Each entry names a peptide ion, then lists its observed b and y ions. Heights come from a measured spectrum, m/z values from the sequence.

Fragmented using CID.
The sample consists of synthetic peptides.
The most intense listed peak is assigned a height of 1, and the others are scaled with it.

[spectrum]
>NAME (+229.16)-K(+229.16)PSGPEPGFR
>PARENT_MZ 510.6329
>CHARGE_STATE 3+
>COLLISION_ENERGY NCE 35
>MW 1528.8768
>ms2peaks
175.119  0.07 y1
294.218  0.36 b1 2+
322.187  0.01 y2
342.744  0.01 b2 2+
351.682  0.01 y6 2+
386.260  0.06 b3 2+
414.771  0.16 b4 2+
463.297  0.04 b5 2+
472.235  0.08 y9 2+
476.262  0.79 y4
527.818  1.00 b6 2+
587.428  0.17 b1
605.304  0.30 y5
678.390  0.13 b9 2+
702.357  0.06 y6
759.378  0.05 y7
828.534  0.01 b4
846.410  0.03 y8
943.463  0.22 y9
1054.630  0.01 b6

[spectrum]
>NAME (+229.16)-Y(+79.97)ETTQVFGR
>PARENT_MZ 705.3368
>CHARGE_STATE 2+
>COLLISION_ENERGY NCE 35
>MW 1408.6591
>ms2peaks
232.140  0.19 y2
303.672  0.01 y5 2+
379.209  0.73 y3
473.200  0.27 b1
478.277  0.69 y4
602.242  0.57 b2
606.336  0.43 y5
707.383  0.02 y6
804.338  0.14 b4
808.431  0.59 y7
932.396  0.82 b5
937.474  0.34 y8
1031.465  1.00 b6
1178.533  0.34 b7
1235.555  0.37 b8

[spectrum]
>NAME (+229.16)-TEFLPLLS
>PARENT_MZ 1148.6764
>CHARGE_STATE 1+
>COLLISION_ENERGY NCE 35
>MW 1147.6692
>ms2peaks
460.260  0.17 b2
607.329  0.41 b3
720.413  1.00 b4
817.466  0.05 b5
930.550  0.37 b6
1043.634  0.76 b7

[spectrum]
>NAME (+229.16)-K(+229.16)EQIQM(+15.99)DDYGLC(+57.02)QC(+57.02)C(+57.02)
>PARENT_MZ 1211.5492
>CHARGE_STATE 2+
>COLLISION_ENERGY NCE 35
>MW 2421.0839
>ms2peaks
339.079  0.03 y2
467.138  0.10 y3
587.428  0.22 b1
627.168  0.36 y4
674.371  0.13 b7 2+
716.471  0.34 b2
731.884  0.23 b8 2+
740.252  0.09 y5
797.274  0.27 y6
813.416  0.11 b9 2+
841.927  0.22 b10 2+
844.529  0.42 b3
898.469  0.30 b11 2+
957.613  0.62 b4
960.337  0.94 y7
978.484  0.25 b12 2+
1042.513  0.45 b13 2+
1075.364  0.35 y8
1085.672  0.65 b5
1122.529  0.32 b14 2+
1190.391  0.06 y9
1232.707  0.09 b6
1337.427  0.06 y10
1347.734  0.80 b7
1462.761  1.00 b8
1465.485  0.10 y11
1578.569  0.03 y12
1625.825  0.34 b9
1682.846  0.12 b10
1706.628  0.02 y13
1795.930  0.36 b11
1835.670  0.02 y14
1955.961  0.07 b12

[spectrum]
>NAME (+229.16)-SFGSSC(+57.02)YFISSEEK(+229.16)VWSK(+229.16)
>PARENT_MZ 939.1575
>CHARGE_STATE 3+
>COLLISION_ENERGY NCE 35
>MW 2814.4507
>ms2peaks
317.202  0.11 b1
376.276  0.39 y1
463.308  0.28 y2
464.271  0.19 b2
521.292  0.03 b3
553.360  0.31 y5 2+
608.324  0.11 b4
617.882  0.25 y6 2+
649.387  0.56 y3
682.403  0.08 y7 2+
695.356  0.11 b5
725.919  0.19 y8 2+
748.456  0.39 y4
769.435  0.25 y9 2+
825.977  0.22 y10 2+
855.387  0.28 b6
899.511  0.44 y11 2+
981.043  0.14 y12 2+
1018.450  0.28 b7
1034.509  0.83 b14 2+
1061.058  0.08 y13 2+
1084.043  1.00 b15 2+
1104.574  0.17 y14 2+
1105.713  0.22 y5
1148.090  0.11 y15 2+
1165.519  0.25 b8
1176.601  0.81 y16 2+
1220.598  0.42 b17 2+
1234.756  0.11 y6
1250.135  0.39 y17 2+
1278.603  0.28 b9
1363.799  0.08 y7
1365.635  0.11 b10
1450.831  0.08 y8
1452.667  0.03 b11
1537.863  0.19 y9
1581.709  0.08 b12
1650.947  0.06 y10
1710.752  0.17 b13

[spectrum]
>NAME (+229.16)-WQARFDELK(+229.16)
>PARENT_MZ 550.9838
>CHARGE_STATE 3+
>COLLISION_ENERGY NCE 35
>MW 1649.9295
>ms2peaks
245.184  0.01 y2 2+
376.276  0.16 y1
386.227  0.10 b4 2+
416.250  0.04 b1
459.761  0.01 b5 2+
489.360  0.20 y2
517.274  1.00 b6 2+
518.803  0.05 y6 2+
544.308  0.05 b2
581.796  0.21 b7 2+
615.345  0.03 b3
618.402  0.42 y3
638.338  0.05 b8 2+
733.429  0.05 y4
880.498  0.05 y5

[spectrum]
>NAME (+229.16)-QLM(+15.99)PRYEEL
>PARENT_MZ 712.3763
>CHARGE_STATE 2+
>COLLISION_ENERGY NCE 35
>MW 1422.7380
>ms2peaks
261.145  0.02 y2
358.229  0.67 b1
390.187  0.04 y3
436.255  0.26 b5 2+
471.313  0.54 b2
477.223  0.09 y7 2+
517.786  0.06 b6 2+
553.250  0.09 y4
582.308  0.72 b7 2+
618.348  0.81 b3
646.829  1.00 b8 2+
806.404  0.70 y6
871.502  0.04 b5
953.440  0.35 y7
1066.524  0.39 y8
1163.608  0.04 b7